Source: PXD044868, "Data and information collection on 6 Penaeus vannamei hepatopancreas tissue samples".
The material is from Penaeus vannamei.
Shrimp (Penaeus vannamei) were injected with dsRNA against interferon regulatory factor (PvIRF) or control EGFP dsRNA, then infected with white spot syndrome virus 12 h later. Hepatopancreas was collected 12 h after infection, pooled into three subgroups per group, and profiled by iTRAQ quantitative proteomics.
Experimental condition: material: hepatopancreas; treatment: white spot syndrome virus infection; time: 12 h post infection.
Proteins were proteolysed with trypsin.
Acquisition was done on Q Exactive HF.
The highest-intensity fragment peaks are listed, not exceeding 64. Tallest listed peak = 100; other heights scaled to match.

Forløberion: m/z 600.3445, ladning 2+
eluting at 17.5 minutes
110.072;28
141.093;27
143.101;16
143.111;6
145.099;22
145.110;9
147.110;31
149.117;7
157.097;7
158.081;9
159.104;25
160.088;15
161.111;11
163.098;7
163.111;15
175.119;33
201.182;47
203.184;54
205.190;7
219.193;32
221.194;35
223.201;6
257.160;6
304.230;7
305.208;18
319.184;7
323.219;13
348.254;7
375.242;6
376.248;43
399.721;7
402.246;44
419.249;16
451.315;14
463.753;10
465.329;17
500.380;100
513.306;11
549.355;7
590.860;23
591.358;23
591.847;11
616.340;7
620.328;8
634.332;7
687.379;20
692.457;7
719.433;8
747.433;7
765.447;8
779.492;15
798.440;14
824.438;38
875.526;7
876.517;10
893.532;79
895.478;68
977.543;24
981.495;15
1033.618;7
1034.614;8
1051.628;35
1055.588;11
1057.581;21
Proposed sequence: (itraq8)-AHAVDQVR 0.99
Precursor mass error: +1.6 ppm | Intensity explained: 21% | Backbone bonds with an ion: 6 of 7 | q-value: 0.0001 | Protein's organism: Penaeus vannamei | Cleavage: one end was not made by the enzyme | Order not fixed by the main ion series: V4-D5
Identified fragments: 402.246 y3+, 376.248 b1+, 824.438 y7+, 175.119 y1+, 110.072 imm. H, 687.379 y6+, 798.440 b5+, 513.306 b2+, 463.753 b6++, 399.721 b5++, 616.340 y5+, 348.254 a1+, 257.160 y2-NH3+